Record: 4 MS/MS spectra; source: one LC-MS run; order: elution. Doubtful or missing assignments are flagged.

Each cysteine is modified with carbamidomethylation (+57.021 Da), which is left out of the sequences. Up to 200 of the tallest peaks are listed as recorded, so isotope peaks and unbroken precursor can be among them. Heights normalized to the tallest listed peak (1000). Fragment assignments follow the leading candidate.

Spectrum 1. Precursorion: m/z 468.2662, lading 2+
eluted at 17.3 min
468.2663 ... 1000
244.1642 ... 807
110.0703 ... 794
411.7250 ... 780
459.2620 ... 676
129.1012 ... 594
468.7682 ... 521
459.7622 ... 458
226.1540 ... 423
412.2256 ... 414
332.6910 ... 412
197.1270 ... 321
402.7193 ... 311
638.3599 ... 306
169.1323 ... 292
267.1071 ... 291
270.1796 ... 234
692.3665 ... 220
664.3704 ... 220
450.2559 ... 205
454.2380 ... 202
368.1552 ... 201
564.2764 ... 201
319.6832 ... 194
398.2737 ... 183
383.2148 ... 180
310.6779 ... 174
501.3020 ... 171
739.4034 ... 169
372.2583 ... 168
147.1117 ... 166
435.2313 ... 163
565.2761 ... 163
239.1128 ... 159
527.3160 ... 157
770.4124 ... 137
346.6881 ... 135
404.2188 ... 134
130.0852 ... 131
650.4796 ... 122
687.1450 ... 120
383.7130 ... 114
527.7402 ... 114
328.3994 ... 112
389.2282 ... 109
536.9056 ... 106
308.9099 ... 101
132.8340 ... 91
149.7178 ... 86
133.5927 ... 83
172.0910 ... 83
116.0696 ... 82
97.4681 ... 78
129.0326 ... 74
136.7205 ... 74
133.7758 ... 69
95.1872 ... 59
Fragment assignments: y1 at 147.1117 | y2 at 244.1642 | y3 at 372.2583 | y4 at 501.3020 | y5 at 638.3599 | y5²⁺ at 319.6832 | y6 at 739.4034 | b2 at 197.1270 | b4 at 435.2313 | b5 at 564.2764 | b6 at 692.3665 | b6²⁺ at 346.6881 | y1-H2O at 129.1012 | y1-NH3 at 130.0852 | y2-H2O at 226.1540 | y5-H2O²⁺ at 310.6779 | a2 at 169.1323 | a3 at 270.1796 | a6 at 664.3704 | p-H2O²⁺ at 459.2620 | p²⁺ at 468.2663 | internal-TH at 239.1128 | internal-HE at 267.1071 | internal-THE at 368.1552 | Imm-H at 110.0703 | p-H2O²⁺ isotope at 459.7622 | p²⁺ isotope at 468.7682
Peptide call: [+26.0157]-LGTHEKPK (prob. 0.65)

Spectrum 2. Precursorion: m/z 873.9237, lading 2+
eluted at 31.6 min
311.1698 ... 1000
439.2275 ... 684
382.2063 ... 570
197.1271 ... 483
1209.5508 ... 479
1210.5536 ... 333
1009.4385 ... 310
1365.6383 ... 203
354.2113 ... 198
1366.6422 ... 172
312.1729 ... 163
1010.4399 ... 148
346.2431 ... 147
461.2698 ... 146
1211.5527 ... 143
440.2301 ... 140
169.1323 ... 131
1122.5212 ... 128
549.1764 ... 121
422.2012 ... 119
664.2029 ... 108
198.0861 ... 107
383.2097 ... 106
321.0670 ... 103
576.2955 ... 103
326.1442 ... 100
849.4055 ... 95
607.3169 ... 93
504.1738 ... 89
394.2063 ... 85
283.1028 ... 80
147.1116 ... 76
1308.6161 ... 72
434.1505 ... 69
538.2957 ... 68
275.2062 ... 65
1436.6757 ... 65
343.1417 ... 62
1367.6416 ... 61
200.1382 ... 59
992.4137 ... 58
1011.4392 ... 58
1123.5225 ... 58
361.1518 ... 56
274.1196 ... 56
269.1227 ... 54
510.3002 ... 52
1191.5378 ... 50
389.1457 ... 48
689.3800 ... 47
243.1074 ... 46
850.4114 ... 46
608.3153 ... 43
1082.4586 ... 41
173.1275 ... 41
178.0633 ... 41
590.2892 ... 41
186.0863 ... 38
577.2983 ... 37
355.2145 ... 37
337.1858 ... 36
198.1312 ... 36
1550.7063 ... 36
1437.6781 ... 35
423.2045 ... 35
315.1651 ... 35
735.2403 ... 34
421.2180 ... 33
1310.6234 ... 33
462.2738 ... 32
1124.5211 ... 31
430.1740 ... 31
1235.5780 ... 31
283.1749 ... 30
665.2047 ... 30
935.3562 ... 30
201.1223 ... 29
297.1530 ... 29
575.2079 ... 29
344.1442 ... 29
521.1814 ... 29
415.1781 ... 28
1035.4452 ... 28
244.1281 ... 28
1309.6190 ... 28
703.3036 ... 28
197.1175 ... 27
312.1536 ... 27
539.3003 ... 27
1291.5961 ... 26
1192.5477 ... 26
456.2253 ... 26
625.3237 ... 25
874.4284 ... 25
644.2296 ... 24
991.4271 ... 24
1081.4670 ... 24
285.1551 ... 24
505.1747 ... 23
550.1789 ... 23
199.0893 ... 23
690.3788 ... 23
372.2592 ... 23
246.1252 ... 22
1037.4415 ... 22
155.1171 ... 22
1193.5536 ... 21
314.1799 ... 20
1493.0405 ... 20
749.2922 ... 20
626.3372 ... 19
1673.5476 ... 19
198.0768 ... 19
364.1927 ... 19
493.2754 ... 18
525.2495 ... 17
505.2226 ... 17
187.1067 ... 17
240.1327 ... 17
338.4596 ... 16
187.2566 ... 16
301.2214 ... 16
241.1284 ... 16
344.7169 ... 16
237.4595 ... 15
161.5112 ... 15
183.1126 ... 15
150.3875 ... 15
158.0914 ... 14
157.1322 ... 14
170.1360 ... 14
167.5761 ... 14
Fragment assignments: y1 at 147.1116 | y2 at 275.2062 | y3 at 346.2431 | y4 at 461.2698 | y5 at 576.2955 | y6 at 689.3800 | y7 at 849.4055 | y8 at 1009.4385 | y8²⁺ at 505.2226 | y9 at 1122.5212 | y10 at 1209.5508 | y11 at 1308.6161 | y12 at 1365.6383 | y13 at 1436.6757 | b2 at 197.1271 | b3 at 311.1698 | b4 at 382.2063 | b5 at 439.2275 | b6 at 538.2957 | b7 at 625.3237 | y8-H2O at 991.4271 | y8-NH3 at 992.4137 | y10-H2O at 1191.5378 | y11-NH3 at 1291.5961 | b4-H2O at 364.1927 | b5-H2O at 421.2180 | b5-NH3 at 422.2012 | b7-H2O at 607.3169 | a2 at 169.1323 | a3 at 283.1749 | a4 at 354.2113 | a6 at 510.3002 | internal-NA-CO at 158.0914 | internal-SI-CO at 173.1275 | internal-SI-H2O at 183.1126 | internal-NA at 186.0863 | internal-VS at 187.1067 | internal-AK at 200.1382 | internal-SI at 201.1223 | internal-GNA at 243.1074 | internal-GVS at 244.1281 | internal-IC-CO at 246.1252 | internal-IC at 274.1196 | internal-DAK at 315.1651 | internal-CC at 321.0670 | internal-SIC-H2O at 343.1417 | internal-LDD at 344.1442 | internal-SIC at 361.1518 | internal-CLD at 389.1457 | internal-LDDA at 415.1781 | internal-ICC at 434.1505 | internal-CLDD at 504.1738 | internal-SICC at 521.1814 | internal-CCLD at 549.1764 | a2 isotope at 170.1360 | b2 isotope at 198.1312 | b3 isotope at 312.1729 | a4 isotope at 355.2145 | b4 isotope at 383.2097 | b5-NH3 isotope at 423.2045 | b5 isotope at 440.2301 | y4 isotope at 462.2738 | internal-CLDD isotope at 505.1747 | b6 isotope at 539.3003 | internal-CCLD isotope at 550.1789 | y5 isotope at 577.2983 | b7-H2O isotope at 608.3153 | y6 isotope at 690.3788 | y7 isotope at 850.4114 | y8 isotope at 1010.4399 | y8 2nd isotope at 1011.4392 | y9 isotope at 1123.5225 | y9 2nd isotope at 1124.5211 | y10-H2O isotope at 1192.5477 | y10-H2O 2nd isotope at 1193.5536 | y10 isotope at 1210.5536 | y10 2nd isotope at 1211.5527 | y11 isotope at 1309.6190 | y11 2nd isotope at 1310.6234 | y12 isotope at 1366.6422 | y12 2nd isotope at 1367.6416 | y13 isotope at 1437.6781
Peptide call: [+26.0157]-IGNAGVSICCLDDAKK (prob. 0.90)
Calculated monoisotopic mass: 1745.8440 Da
Cleavages seen: 14 of 15
From protein: Fused isobutyryl-CoA mutase (icmF, A5FHG1)
Location: 656-671

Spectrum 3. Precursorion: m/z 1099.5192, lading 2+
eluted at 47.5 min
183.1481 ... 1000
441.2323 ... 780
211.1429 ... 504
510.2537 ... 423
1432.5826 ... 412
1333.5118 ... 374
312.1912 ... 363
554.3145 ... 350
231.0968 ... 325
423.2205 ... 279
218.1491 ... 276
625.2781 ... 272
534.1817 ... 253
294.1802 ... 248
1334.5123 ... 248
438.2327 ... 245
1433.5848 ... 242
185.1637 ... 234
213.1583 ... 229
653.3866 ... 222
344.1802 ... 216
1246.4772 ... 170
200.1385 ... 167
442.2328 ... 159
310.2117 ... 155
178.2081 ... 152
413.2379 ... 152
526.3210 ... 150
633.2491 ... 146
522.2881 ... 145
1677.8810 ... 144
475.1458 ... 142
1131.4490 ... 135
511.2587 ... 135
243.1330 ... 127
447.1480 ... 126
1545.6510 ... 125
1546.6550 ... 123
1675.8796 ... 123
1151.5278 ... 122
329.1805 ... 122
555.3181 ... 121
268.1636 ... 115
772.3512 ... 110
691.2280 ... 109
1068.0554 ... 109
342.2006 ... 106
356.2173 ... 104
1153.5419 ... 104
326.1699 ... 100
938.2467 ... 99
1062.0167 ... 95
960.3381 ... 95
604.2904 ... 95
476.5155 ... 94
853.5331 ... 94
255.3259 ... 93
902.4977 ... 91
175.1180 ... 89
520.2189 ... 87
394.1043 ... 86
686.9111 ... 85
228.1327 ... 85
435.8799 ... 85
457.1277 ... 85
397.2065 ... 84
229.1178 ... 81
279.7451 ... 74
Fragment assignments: y2 at 218.1491 | y4 at 510.2537 | y5 at 625.2781 | y6 at 772.3512 | y9 at 1131.4490 | y10 at 1246.4772 | y11 at 1333.5118 | y12 at 1432.5826 | y13 at 1545.6510 | b2 at 213.1583 | b3 at 310.2117 | b6 at 653.3866 | y2-H2O at 200.1385 | y3-H2O at 329.1805 | a2 at 185.1637 | internal-PIT-H2O at 294.1802 | internal-PIT at 312.1912 | internal-ITE-H2O at 326.1699 | internal-EIV at 342.2006 | internal-ITE at 344.1802 | internal-PITE at 441.2323 | internal-DN[-17.0265]DF at 475.1458 | internal-PITEI at 554.3145 | internal-PITE isotope at 442.2328 | y4 isotope at 511.2587 | internal-PITEI isotope at 555.3181 | y11 isotope at 1334.5123 | y12 isotope at 1433.5848 | y13 isotope at 1546.6550
Peptide call: VLPITEIVSDN[-17.0265]DFFDYEAK (prob. 0.70)

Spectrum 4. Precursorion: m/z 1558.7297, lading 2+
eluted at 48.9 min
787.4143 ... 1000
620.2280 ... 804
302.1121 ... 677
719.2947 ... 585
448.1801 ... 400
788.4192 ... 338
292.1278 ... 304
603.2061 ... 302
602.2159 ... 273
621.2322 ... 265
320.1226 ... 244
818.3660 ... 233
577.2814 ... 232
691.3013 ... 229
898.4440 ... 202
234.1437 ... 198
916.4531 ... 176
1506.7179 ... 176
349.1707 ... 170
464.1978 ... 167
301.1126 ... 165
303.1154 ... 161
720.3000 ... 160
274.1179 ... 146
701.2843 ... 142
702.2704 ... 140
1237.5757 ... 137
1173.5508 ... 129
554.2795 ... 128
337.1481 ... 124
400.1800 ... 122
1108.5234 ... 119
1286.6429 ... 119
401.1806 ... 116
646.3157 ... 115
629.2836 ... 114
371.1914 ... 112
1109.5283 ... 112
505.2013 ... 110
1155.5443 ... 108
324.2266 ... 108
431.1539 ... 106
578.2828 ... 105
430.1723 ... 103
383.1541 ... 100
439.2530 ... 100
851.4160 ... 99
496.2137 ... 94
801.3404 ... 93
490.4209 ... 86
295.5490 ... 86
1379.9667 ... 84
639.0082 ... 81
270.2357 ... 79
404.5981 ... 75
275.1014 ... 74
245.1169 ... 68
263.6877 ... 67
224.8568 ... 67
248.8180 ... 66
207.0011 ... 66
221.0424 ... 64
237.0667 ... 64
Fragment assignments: y2 at 234.1437 | y3 at 349.1707 | y4 at 464.1978 | y5 at 577.2814 | y7 at 787.4143 | y8 at 916.4531 | y10 at 1173.5508 | y11 at 1286.6429 | y13 at 1506.7179 | b2 at 320.1226 | b3 at 448.1801 | b4 at 505.2013 | b5 at 620.2280 | b6 at 719.2947 | b7 at 818.3660 | y8-H2O at 898.4440 | y10-H2O at 1155.5443 | b2-H2O at 302.1121 | b3-H2O at 430.1723 | b3-NH3 at 431.1539 | b5-H2O at 602.2159 | b5-NH3 at 603.2061 | b6-H2O at 701.2843 | b6-NH3 at 702.2704 | b7-NH3 at 801.3404 | a2 at 292.1278 | a6 at 691.3013 | internal-QGD at 301.1126 | internal-PIL at 324.2266 | internal-LEQ at 371.1914 | internal-QGDV at 400.1800 | internal-PILD at 439.2530 | internal-PILDD at 554.2795 | b2-H2O isotope at 303.1154 | y5 isotope at 578.2828 | b5 isotope at 621.2322 | b6 isotope at 720.3000 | y7 isotope at 788.4192
Peptide call: [+42.0106]-NYQGDVVFQPGYTVGYLEQEPILDDSK (prob. 0.85)
Calculated monoisotopic mass: 3115.4662 Da
Cleavages seen: 15 of 26
From protein: Energy-dependent translational throttle protein EttA (ettA, A5FFT5)
Location: 62-88

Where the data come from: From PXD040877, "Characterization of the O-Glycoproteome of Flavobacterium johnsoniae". Sampled organism(s): Flavobacterium johnsoniae UW101. Proteolytic enzyme: trypsin. Spectrometer: Orbitrap Fusion Lumos.